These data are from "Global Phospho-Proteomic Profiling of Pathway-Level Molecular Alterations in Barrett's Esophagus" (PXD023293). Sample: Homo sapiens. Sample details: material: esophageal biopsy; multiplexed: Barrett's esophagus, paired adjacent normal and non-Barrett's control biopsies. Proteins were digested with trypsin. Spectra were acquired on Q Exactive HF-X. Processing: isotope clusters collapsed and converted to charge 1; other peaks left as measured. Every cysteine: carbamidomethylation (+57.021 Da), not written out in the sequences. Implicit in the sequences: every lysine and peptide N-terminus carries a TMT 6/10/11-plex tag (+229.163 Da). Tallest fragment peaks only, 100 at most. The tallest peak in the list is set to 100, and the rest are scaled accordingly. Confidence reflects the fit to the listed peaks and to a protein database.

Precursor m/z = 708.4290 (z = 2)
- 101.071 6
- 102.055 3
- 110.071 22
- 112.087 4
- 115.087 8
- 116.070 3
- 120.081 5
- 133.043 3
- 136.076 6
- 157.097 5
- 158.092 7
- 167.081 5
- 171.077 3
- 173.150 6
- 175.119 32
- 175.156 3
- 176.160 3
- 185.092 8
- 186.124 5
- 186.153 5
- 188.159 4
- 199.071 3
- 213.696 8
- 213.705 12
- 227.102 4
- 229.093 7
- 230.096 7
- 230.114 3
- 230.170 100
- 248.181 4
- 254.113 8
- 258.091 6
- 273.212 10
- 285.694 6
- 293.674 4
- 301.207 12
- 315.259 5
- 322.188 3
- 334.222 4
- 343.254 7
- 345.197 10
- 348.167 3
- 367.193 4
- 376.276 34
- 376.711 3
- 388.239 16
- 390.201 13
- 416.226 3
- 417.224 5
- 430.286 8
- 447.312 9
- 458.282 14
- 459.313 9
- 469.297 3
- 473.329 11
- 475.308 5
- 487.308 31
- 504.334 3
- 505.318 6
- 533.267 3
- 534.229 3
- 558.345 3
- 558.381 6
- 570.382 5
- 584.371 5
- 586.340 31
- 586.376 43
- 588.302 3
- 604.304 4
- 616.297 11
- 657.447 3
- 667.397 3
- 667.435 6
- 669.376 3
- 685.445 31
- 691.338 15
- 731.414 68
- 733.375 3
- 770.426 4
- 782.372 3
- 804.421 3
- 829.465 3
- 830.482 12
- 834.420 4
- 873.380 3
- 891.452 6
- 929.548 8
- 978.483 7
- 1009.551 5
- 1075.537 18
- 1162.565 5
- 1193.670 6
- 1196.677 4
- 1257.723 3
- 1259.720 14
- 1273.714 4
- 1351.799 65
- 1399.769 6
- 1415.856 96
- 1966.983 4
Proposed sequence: ASVVVPEEK - 99%
Mods: only the fixed ones
Matched intensity: 46%
Cleavages seen: 7 of 8
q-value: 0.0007
Taxon: Homo sapiens
Neutral mass: 1414.843 Da
Order not fixed by the main ion series: P6-E7
Interpreted peaks: 230.170 (tag ion), 1415.856 (precursor), 731.414 (y4), 586.376 (b4), 376.276 (y1), 685.445 (b5), 487.308 (b3), 388.239 (b2), 830.482 (y5), 301.207 (b1), 273.212 (a1), 459.313 (a3), 929.548 (y6), 505.318 (y2), 667.435 (b5-H2O), 558.381 (a4), 102.055 (imm(E)), 657.447 (a5), 469.297 (b3-H2O)